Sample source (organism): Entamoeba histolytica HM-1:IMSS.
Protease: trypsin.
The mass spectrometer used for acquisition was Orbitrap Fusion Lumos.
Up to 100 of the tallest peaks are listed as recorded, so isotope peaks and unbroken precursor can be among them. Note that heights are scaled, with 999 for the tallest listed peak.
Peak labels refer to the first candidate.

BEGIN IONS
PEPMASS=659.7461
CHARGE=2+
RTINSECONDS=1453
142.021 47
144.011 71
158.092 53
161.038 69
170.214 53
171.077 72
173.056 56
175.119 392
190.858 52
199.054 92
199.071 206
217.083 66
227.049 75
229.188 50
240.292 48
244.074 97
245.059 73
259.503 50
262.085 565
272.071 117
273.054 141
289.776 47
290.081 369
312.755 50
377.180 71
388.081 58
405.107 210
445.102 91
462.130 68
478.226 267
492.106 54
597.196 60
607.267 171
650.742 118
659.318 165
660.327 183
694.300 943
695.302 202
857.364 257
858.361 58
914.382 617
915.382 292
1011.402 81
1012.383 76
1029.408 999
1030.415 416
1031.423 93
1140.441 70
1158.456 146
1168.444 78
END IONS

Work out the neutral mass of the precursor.
1317.478 Da, where the mass equals 2 times (m/z − 1.00728).

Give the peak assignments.
175.119 y1 +R | 377.180 y3 +SD | 478.226 y4 +T | 607.267 y5 +E | 694.300 y6 +S | 857.364 y7 +Y | 914.382 y8 +G | 1029.408 y9 +D | 1158.456 y10 +E | 290.081 b2 +C(+57.02)E | 405.107 b3 +D | 462.130 b4 +G | 158.092 y1-NH3 | 1011.402 y9-H2O | 1012.383 y9-NH3 | 1140.441 y10-H2O | 272.071 b2-H2O | 262.085 a2 | 650.742 precursor-H2O++ | 173.056 int(DG) | 199.071 int(SE-H2O) | 217.083 int(SE) | 695.302 y6 iso1 | 858.361 y7 iso1 | 915.382 y8 iso1 | 1030.415 y9 iso1 | 1031.423 y9 iso2

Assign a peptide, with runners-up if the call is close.
C(+57.02)EDGYSETSDR (very strong)

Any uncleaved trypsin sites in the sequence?
None present.